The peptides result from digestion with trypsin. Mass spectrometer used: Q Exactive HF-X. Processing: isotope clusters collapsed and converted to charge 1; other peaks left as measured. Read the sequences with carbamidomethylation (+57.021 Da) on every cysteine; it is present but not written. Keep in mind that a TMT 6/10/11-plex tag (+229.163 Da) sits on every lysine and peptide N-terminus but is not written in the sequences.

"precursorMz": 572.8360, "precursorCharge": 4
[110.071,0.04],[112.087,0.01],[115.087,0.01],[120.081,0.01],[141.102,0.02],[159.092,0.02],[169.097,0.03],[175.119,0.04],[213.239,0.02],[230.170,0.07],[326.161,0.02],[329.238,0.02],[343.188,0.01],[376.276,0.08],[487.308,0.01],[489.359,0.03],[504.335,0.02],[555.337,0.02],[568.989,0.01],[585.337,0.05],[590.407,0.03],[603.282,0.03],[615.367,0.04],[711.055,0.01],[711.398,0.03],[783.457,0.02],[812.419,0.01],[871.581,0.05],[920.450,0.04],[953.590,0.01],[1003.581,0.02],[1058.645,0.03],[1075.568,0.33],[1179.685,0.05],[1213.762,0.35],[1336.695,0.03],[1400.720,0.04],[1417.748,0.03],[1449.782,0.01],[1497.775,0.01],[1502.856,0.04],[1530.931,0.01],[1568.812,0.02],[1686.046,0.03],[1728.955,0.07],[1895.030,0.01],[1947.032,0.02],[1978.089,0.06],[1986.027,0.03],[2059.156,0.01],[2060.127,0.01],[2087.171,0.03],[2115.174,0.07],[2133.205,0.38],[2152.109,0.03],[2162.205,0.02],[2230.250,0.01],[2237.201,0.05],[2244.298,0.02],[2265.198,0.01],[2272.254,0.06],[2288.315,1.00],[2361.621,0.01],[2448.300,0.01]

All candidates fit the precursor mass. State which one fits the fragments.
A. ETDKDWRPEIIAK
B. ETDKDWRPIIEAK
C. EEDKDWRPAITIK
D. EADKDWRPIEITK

C - EEDKDWRPAITIK. Matching b and y ions: 2 for A, 1 for B, 9 for C and 2 for D.

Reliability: 99%
Annotated peaks: 112.087 -> R-NH3 immonium, 159.092 -> W immonium, 230.170 -> cleaved tag, 376.276 -> y1, 489.359 -> y2, 590.407 -> y3, 603.282 -> b3, 871.581 -> y6, 1075.568 -> b5, 1213.762 -> y8, 1400.720 -> b7-NH3, 1417.748 -> b7, 1497.775 -> b8-NH3, 1568.812 -> b9-NH3, 1686.046 -> y10, 1895.030 -> b12-H2O, 2288.315 -> parent